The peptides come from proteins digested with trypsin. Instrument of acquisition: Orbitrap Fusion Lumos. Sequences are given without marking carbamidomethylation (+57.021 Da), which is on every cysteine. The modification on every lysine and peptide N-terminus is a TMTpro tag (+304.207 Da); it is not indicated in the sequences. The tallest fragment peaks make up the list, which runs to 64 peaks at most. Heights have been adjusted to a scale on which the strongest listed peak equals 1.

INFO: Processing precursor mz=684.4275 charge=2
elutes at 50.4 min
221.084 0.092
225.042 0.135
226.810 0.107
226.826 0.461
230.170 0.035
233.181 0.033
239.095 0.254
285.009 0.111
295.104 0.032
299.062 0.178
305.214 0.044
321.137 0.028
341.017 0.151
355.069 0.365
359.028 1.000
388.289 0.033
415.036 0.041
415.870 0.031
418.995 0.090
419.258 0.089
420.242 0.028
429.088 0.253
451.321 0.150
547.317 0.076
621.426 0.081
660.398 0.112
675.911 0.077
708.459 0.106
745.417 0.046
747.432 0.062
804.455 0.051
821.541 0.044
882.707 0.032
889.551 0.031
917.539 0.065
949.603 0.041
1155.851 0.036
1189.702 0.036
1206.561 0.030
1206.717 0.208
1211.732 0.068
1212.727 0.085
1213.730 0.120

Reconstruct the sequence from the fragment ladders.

Precursor m/z = 684.4275, charge = 2+, neutral mass = 1366.840 Da.

y ions: C-terminus first, starting mass water plus a proton (19.018):
y1 451.321: +432.303 = K(+304.21)
y3 621.426: +170.105 = a gap that fits A + V, or G + L/I (order open)
y4 708.459: +87.033 = S
y5 821.541: +113.082 = L/I
y6 949.603: +128.062 = Q
Gap between the last y ion and the whole peptide (MH+): 418.24 = N with the terminal +304.21

With a proton (1.007) as the starting point, the b ladder from the N-terminus reads:
b1 419.258: +418.251 = N with the terminal +304.21
b2 547.317: +128.059 = Q
b3 660.398: +113.081 = L/I
b4 747.432: +87.034 = S
b5 804.455: +57.023 = G
b6 917.539: +113.084 = L/I
Final b -> MH+ less water: 432.30 = K(+304.21)

Peptide matched to the spectrum: NQISGIK, computed mass 1366.843 Da. Caveat: nothing in these steps tells L from I.

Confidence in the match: secure, 99%
Fragment ions:
mz,ion
451.321,y1
621.426,y3
708.459,y4
821.541,y5
949.603,y6
419.258,b1
547.317,b2
660.398,b3
747.432,b4
804.455,b5
917.539,b6
675.911,p-NH3^2
305.214,whole tag